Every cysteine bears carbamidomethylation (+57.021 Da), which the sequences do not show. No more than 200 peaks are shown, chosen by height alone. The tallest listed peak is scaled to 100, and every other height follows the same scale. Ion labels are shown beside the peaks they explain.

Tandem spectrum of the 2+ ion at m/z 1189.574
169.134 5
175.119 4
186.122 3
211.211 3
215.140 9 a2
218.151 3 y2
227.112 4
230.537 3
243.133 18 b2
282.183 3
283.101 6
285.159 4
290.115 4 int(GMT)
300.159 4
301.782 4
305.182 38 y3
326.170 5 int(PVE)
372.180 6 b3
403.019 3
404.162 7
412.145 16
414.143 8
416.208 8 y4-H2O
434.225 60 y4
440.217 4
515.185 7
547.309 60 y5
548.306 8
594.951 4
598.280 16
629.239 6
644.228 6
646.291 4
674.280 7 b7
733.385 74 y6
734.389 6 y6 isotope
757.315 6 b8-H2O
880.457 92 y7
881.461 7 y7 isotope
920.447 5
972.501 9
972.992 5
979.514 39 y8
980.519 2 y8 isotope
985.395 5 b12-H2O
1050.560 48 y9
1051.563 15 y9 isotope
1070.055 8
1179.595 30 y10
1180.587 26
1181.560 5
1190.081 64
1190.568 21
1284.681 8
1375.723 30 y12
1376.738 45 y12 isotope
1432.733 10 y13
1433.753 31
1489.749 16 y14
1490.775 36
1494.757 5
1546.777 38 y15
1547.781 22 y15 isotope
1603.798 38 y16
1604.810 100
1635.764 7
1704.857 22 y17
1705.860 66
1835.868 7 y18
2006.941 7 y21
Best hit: IEEGGGMTGGGGPVEAVFWIESAK
Match confidence: 0.99
Modified residues: none
Elemental formula: C105H160N26O35S
Calculated monoisotopic mass: 2377.1260 Da
Bond coverage: 18 of 23
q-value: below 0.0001
Protein: Pyridoxamine 5'-phosphate oxidase Alr4036 family FMN-binding domain-containing protein (SMACR_01683, A0A8S9A4L1)
Protein's organism: Sordaria macrospora
Measured neutral mass: 2377.133 Da
Order not fixed by the main ion series: I1-E2, P13-V14, A23-K24

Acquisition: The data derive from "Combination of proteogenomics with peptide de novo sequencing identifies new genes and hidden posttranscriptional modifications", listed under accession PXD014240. Organism of origin: Sordaria macrospora. Sample conditions: strain: R19027 (wild type); genotype: wild type; genome: PRJNA391581; material: mycelium; time: 7 days; medium: BMM liquid medium; method: trypsin digestion, pH 8. Peptides were produced with trypsin as the protease.